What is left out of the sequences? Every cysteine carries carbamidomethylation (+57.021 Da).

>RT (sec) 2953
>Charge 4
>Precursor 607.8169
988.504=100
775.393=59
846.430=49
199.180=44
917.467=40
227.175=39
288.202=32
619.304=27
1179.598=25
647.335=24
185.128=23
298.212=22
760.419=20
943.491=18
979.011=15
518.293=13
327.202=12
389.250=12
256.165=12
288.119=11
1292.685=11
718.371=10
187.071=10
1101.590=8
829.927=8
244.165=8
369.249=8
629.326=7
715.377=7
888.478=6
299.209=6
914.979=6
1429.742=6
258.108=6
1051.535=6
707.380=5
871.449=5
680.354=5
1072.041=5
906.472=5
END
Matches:
- IATGEAGGITQHIGAYQIEEGGKK - 99%
Modified residues: none; Chemical formula: C105H170N30O36; Matched intensity: 33%; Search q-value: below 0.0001; Protein: Translation initiation factor IF-2 (infB, Q8DVP9); Order taken from the database: I1-A2, G4-E5, G8-I9, G14-A15, G21-K24
Fragment ions: y(11) 1179.598, y(6) 647.335, b(2) 185.128, y(7) 760.419, y(18)^2 943.491, y(19)^2 979.011, y(5) 518.293, y(4) 389.250, TGE internal 288.119, y(12) 1292.685, y(15)^2 829.927, y(18)^3 629.326, y(13)^2 715.377, y(8) 888.478, y(17)^2 914.979, y(13) 1429.742, GEA internal 258.108, y(9) 1051.535, b(10) 871.449, b(15)-18^2 680.354, y(21)^2 1072.041, y(17)-17^2 906.472
Likely interfering peptide: ILAAAGVSEDIR [z=2] - b(2) 227.175, y(2) 288.202, b(3) 298.212, b(4) 369.249, y(5) 619.304, y(6) 718.371, y(7) 775.393, y(8) 846.430, y(9) 917.467, y(10) 988.504, y(11) 1101.590

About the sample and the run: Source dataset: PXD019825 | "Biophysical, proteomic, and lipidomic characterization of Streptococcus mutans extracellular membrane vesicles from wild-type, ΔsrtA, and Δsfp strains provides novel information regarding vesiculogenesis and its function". The sample was obtained from Streptococcus mutans serotype C. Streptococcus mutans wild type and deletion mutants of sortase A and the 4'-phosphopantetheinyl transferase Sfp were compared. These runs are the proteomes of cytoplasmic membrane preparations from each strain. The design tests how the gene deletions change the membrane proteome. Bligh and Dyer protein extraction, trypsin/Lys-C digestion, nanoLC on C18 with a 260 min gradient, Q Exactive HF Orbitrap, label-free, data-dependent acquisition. Recorded for this sample: material: cytoplasmic membrane; medium: Terleckyj defined medium; genotype: wild type. For digestion, trypsin was used. Instrument: Q Exactive HF.